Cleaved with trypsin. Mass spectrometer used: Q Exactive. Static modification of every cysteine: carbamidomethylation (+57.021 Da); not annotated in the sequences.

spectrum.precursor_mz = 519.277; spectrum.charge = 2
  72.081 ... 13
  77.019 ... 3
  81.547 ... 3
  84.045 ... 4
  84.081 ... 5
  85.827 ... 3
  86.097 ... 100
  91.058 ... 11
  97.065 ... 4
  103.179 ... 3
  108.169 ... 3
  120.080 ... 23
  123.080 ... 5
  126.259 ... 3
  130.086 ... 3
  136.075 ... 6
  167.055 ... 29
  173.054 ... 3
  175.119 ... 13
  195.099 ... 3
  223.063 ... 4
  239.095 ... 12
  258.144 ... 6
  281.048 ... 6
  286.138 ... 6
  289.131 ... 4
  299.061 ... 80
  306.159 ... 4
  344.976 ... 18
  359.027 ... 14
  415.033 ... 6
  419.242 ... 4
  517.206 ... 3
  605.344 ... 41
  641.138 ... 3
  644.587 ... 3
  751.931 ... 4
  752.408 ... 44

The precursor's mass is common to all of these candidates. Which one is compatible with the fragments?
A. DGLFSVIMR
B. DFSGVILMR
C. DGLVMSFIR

A: DGLFSVIMR. The b and y ion matches total 7 for A, 3 for B and 4 for C.

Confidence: near certain, 99%
Fragment assignments: 175.119 -> y1+, 306.159 -> y2+, 419.242 -> y3+, 605.344 -> y5+, 752.408 -> y6+, 173.054 -> b2+, 286.138 -> b3+, 289.131 -> y2-NH3+, 258.144 -> a3+, 72.081 -> imm V, 86.097 -> imm L/I, 120.080 -> imm F